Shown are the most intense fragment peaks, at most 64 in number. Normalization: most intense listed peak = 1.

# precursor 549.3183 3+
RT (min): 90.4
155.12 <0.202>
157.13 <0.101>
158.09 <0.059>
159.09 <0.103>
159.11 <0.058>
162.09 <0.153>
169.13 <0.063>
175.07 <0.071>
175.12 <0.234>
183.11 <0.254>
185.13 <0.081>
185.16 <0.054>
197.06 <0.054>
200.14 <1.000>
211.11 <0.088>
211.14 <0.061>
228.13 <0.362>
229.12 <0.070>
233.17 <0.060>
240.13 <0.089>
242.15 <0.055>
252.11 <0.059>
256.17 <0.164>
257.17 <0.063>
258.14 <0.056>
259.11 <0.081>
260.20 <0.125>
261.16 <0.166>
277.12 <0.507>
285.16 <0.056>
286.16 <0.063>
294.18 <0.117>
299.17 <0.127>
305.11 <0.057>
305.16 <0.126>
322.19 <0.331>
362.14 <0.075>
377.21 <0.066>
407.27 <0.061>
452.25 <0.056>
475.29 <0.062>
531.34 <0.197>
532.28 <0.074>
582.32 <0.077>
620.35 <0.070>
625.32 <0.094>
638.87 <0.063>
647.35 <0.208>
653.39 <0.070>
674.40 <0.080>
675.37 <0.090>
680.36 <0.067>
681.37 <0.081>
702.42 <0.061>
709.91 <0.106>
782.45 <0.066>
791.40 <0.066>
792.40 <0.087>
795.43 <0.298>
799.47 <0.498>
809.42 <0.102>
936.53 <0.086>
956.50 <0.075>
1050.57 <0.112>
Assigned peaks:
mz,ion
260.20,y2 +LK
475.29,y4 +SQ
702.42,y6 +NL
799.47,y7 +P
936.53,y8 +H
1050.57,y9 +N
638.87,y11^2+ +LL
674.40,y12^2+ +A
709.91,y13^2+ +A
228.13,b2 +NL
299.17,b3 +A
782.45,y7-17
211.11,b2-17
200.14,a2
256.17,internal LAA
Candidates:
#1 NLAALLNHPNLSQLK, probability 99%
Modifications: none | Formula: C73H124N22O21 | Monoisotopic mass: 1644.9311 Da | Precursor error: +1.2 ppm | Bond coverage: 9 of 14 | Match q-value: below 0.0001 | Protein's organism: Bombyx mori | Residues whose order the peaks leave open: N1-L2, N10-L11, S12-Q13, L14-K15

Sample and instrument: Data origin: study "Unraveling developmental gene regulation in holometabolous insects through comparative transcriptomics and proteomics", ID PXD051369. The sample comes from Bombyx mori. Conditions of this sample: material: whole animal; time: pupa, day 3 post-pupation; stage: pupa. The digestion used trypsin. Instrument = Orbitrap Exploris 480; fragmentation = HCD.